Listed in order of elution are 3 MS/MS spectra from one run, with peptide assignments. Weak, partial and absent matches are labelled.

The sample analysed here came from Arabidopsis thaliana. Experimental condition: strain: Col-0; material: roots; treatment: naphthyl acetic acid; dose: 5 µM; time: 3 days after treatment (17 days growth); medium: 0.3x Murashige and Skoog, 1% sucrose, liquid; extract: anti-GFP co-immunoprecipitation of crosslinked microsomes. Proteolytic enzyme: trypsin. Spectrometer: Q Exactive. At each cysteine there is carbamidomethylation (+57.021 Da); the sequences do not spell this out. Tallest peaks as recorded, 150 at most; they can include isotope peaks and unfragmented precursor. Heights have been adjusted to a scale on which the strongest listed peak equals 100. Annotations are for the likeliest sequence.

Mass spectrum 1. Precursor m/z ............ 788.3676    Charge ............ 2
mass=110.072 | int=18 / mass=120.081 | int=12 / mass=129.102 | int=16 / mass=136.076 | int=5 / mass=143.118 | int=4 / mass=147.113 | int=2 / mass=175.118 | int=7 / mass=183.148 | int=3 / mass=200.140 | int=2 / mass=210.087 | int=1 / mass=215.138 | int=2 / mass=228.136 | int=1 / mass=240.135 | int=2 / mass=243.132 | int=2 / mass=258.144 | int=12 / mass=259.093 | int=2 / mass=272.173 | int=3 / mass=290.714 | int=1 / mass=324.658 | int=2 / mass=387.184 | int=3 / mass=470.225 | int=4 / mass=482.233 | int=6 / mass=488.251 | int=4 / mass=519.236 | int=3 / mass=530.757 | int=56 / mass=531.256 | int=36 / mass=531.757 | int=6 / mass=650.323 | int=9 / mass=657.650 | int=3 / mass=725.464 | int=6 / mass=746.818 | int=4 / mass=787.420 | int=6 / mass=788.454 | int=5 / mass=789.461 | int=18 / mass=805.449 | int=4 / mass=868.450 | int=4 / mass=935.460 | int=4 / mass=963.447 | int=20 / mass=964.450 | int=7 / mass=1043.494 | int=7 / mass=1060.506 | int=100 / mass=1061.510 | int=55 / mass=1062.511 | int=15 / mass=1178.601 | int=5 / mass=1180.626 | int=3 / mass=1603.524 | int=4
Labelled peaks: 175.118 is y1; 272.173 is y2; 650.323 is y5; 963.447 is y8; 482.233 is y8 2+; 1060.506 is y9; 530.757 is y9 2+; 258.144 is b3; 387.184 is b4; 1043.494 is y9-NH3; 240.135 is b3-H2O; 215.138 is LE-CO internal; 243.132 is LE internal; 259.093 is EE internal; 136.076 is Imm-Y; 531.256 is y9 2+ isotope; 531.757 is y9 2+ 2nd isotope; 964.450 is y8 isotope; 1061.510 is y9 isotope; 1062.511 is y9 2nd isotope
Matches: {"SGLEEPPSEYSQPR": "95%"}
Modified residues: none
Chemical formula: C67H102N18O26
Monoisotopic mass: 1574.7213 Da
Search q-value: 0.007

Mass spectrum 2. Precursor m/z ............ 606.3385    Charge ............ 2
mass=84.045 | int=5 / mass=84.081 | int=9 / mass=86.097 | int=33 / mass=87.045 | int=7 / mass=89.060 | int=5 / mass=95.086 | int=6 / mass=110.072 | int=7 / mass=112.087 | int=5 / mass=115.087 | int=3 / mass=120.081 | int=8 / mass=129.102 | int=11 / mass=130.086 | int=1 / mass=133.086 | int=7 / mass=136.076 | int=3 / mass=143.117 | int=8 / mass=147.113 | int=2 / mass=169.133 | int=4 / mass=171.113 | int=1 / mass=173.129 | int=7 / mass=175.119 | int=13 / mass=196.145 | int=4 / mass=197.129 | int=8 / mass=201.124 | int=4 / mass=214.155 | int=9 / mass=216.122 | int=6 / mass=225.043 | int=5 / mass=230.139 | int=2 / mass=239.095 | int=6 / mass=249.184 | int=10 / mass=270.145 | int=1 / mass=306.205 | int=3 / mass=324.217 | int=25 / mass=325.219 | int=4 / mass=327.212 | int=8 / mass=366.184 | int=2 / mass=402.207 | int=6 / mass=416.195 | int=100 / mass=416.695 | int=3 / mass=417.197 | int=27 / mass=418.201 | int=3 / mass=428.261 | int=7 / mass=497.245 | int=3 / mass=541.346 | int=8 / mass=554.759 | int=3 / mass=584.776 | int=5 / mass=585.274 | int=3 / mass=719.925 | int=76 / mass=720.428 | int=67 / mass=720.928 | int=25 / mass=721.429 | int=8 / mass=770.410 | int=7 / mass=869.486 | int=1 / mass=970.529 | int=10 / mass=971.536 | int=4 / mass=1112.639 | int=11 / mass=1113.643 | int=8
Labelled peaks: no assignments
Matches: no confident match

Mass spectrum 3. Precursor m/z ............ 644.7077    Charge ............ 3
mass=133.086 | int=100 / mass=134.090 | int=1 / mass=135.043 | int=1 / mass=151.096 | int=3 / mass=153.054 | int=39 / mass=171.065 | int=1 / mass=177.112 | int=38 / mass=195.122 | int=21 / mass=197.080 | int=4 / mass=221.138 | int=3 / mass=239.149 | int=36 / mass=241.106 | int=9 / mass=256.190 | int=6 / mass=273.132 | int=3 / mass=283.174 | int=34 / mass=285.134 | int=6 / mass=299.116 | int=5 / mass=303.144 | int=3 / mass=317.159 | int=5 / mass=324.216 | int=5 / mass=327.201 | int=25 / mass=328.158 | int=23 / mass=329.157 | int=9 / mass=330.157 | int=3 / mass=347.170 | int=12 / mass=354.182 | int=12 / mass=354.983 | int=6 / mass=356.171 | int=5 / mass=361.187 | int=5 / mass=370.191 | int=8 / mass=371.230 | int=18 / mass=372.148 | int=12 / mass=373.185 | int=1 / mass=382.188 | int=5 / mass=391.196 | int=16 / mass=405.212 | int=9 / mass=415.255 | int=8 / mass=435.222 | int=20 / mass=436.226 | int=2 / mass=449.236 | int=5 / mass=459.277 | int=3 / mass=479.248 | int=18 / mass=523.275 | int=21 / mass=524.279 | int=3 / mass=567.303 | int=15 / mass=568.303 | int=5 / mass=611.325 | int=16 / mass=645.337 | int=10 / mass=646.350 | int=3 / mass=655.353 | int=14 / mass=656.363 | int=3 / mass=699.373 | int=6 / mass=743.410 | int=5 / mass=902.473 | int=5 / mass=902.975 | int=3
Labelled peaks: no assignments
Matches: not identified